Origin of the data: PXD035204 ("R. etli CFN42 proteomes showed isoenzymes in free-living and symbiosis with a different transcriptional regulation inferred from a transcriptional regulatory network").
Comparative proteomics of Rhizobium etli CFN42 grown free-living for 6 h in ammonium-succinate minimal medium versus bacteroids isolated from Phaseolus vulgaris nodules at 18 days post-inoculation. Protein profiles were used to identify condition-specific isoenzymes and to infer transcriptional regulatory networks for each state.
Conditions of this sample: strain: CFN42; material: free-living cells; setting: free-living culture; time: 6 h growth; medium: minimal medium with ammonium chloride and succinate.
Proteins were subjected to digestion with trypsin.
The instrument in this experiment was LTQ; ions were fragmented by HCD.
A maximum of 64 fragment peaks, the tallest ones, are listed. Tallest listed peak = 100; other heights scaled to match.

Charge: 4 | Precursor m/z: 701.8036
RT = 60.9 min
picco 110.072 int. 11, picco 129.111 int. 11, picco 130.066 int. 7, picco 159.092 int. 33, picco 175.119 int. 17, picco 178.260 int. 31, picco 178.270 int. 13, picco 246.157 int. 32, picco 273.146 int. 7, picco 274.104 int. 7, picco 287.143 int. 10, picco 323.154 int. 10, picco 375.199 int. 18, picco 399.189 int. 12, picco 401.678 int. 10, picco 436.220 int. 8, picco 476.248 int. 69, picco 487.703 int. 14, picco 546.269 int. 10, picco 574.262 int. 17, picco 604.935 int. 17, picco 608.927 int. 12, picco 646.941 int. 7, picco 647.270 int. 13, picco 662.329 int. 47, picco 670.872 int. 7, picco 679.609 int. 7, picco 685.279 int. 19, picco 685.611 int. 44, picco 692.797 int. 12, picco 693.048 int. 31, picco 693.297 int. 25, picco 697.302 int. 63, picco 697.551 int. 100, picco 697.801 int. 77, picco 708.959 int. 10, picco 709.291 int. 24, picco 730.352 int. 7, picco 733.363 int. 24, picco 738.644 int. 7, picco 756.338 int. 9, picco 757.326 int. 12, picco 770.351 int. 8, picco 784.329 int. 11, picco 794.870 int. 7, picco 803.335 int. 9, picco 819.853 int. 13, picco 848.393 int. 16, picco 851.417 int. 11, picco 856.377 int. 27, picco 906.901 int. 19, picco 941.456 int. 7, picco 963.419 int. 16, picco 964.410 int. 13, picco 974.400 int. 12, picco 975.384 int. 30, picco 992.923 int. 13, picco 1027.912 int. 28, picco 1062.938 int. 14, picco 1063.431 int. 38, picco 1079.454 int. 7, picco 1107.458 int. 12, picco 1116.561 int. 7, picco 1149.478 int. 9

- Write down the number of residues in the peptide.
  Number of residues: 26.

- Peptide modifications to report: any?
  No modification to report.

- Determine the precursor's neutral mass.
  Take the m/z, subtract 1.00728, multiply what remains by 4, and you get 2803.185 Da.

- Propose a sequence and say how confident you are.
  QPDLHGGDGDTGDRPHGEDDAWTEAR 99%

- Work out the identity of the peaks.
  175.119 y1 | 246.157 y2 | 375.199 y3 | 476.248 y4 | 662.329 y5 | 733.363 y6 | 848.393 y7 | 963.419 y8 | 1149.478 y10 | 770.351 y13++ | 856.377 y15++ | 906.901 y16++ | 604.935 y16+++ | 964.410 y17++ | 992.923 y18++ | 1107.458 y21++ | 738.644 y21+++ | 784.329 y22+++ | 323.154 y5-NH3++ | 436.220 b4-H2O | 574.262 b5-NH3 | 287.143 b5-H2O++ | 803.335 b8-NH3 | 401.678 b8-H2O++ | 974.400 b10-H2O | 975.384 b10-NH3 | 487.703 b10-H2O++ | 819.853 b16-NH3++ | 1027.912 b20-NH3++ | 1062.938 b21-H2O++ | 1063.431 b21-NH3++ | 697.302 precursor-H2O++++ | 697.551 precursor-NH3++++ | 274.104 internal-GDT | 110.072 H immonium | 159.092 W immonium | 697.801 precursor-NH3++++ M+1

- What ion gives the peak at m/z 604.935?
  The ion observed at m/z 604.935 is y16+++. It represents the last 16 residues (TGDRPHGEDDAWTEAR), charge 3+.